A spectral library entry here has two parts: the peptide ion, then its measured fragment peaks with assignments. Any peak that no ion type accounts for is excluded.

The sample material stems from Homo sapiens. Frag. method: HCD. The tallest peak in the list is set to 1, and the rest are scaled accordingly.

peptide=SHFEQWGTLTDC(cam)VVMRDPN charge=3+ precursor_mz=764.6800
159.09[0.194] <immonium W>
213.09[0.142] <y(2)-NH3>
225.10[0.384] <b(2)>
230.11[0.333] <y(2)>
276.06[0.051] <internal DC(cam)>
372.17[0.206] <b(3)>
501.25[0.418] <y(4)>
502.24[0.150] <internal VMRD>
615.26[0.129] <y(5)-NH3>
629.27[0.267] <b(5)>
632.28[0.753] <y(5)>
643.29[0.055] <b(11)-NH3++>
714.32[0.232] <y(6)-NH3>
731.35[1.000] <y(6)>
813.40[0.067] <y(7)-NH3>
815.34[0.263] <b(6)>
830.42[0.292] <y(7)>
872.37[0.051] <b(7)>
955.40[0.235] <b(8)-H2O>
973.41[0.265] <b(8)>
990.44[0.230] <y(8)>
1068.49[0.138] <b(9)-H2O>
1086.49[0.157] <b(9)>
1105.49[0.188] <y(9)>
1206.53[0.165] <y(10)>
Confidence: 99%

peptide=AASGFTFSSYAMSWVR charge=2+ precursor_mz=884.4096
115.09[0.079] <a(2)>
120.08[0.323] <immonium F>
143.08[0.132] <b(2)>
175.12[0.159] <y(1)>
216.10[0.171] <internal ASG>
221.13[0.063] <internal FT-CO>
230.11[0.059] <b(3)>
249.12[0.080] <internal FT>
269.12[0.095] <b(4)-H2O>
274.19[0.067] <y(2)>
287.14[0.055] <b(4)>
288.13[0.057] <internal GFT-H2O>
292.13[0.085] <internal SGF>
306.15[0.049] <internal GFT>
363.17[0.067] <internal ASGF>
393.18[0.048] <internal SGFT>
406.21[0.106] <a(5)>
434.20[0.062] <b(5)>
460.27[0.074] <y(3)>
517.24[0.098] <b(6)-H2O>
535.25[0.052] <b(6)>
547.30[0.197] <y(4)>
678.34[0.168] <y(5)>
749.38[0.327] <y(6)>
912.44[0.274] <y(7)>
999.47[0.512] <y(8)>
1068.50[0.048] <y(9)-H2O>
1086.50[1.000] <y(9)>
1233.57[0.833] <y(10)>
1334.62[0.842] <y(11)>
1481.69[0.109] <y(12)>
1538.71[0.081] <y(13)>
1625.73[0.062] <y(14)>
Confidence: 99%

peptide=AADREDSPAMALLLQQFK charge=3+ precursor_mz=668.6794
147.11[0.181] <y(1)>
169.10[0.044] <internal PA>
185.13[0.047] <internal AL>
199.18[0.086] <internal LL-CO>
227.18[0.125] <internal LL>
242.15[0.108] <internal LQ>
257.12[0.043] <internal QQ>
294.18[0.120] <y(2)>
298.21[0.054] <internal ALL>
355.23[0.088] <internal LLQ>
370.21[0.053] <internal LQQ>
404.23[0.081] <y(3)-H2O>
405.21[0.136] <y(3)-NH3>
421.69[0.156] <b(8)++>
422.24[0.210] <y(3)>
457.20[0.174] <b(9)++>
522.72[0.334] <b(10)++>
532.29[0.139] <y(4)-H2O>
533.27[0.276] <y(4)-NH3>
549.24[0.055] <b(11)-H2O++>
550.30[0.298] <y(4)>
558.24[0.438] <b(11)++>
614.78[0.107] <b(12)++>
658.27[0.217] <b(6)>
663.38[0.750] <y(5)>
727.30[0.129] <b(7)-H2O>
745.31[0.276] <b(7)>
776.46[0.626] <y(6)>
842.37[0.088] <b(8)>
889.55[0.354] <y(7)>
913.40[1.000] <b(9)>
960.59[0.267] <y(8)>
1016.44[0.050] <a(10)>
1044.44[0.293] <b(10)>
1091.63[0.117] <y(9)>
1115.48[0.562] <b(11)>
1228.55[0.192] <b(12)>
Confidence: 99%